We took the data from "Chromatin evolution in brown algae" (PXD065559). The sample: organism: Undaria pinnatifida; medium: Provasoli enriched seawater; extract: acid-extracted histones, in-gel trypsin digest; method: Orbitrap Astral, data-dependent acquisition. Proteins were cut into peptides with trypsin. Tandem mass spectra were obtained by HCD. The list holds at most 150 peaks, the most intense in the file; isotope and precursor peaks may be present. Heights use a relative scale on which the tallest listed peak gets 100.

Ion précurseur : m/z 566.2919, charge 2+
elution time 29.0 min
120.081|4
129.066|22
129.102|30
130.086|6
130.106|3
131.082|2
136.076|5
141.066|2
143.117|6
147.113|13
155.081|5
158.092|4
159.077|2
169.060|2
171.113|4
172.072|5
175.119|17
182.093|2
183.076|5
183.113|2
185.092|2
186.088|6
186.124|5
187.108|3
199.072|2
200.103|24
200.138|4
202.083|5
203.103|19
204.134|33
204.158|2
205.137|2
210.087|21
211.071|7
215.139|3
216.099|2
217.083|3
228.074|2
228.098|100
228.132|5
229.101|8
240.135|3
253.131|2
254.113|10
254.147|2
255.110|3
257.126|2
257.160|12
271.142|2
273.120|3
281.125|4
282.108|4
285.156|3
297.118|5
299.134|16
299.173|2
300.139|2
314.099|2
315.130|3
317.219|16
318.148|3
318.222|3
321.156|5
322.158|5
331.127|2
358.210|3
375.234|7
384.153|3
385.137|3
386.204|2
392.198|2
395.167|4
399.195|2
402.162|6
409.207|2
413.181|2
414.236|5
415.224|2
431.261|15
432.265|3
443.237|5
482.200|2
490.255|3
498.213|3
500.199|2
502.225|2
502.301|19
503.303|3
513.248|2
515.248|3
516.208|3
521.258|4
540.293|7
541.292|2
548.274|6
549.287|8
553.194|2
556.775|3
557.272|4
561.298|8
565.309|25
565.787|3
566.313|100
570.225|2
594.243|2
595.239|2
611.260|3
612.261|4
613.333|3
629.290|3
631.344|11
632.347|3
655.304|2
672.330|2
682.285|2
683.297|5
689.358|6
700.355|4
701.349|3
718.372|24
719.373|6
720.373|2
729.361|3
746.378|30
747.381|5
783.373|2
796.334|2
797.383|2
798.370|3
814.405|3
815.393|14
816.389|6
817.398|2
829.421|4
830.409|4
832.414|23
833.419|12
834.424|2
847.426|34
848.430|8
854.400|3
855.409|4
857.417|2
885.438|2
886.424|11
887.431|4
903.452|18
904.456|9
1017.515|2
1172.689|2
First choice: GGGLTGQADSIR
Confidence: almost certain, 99%
Modified residues: none
Formula: C45H78N16O18
Theoretical neutral mass: 1130.5680 Da
Explained intensity: 14%
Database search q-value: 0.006
Precursor neutral mass: 1130.569 Da
Order taken from the database: A8-D9, S10-I11
Identified fragments:
175.12 y1+
375.23 y3+
561.30 y5+
689.36 y6+
746.38 y7+
847.43 y8+
172.07 b3+
285.16 b4+
386.20 b5+
158.09 y1-NH3+
358.21 y3-NH3+
672.33 y6-NH3+
829.42 y8-H2O+
257.16 a4+
747.38 y7+ isotope
848.43 y8+ isotope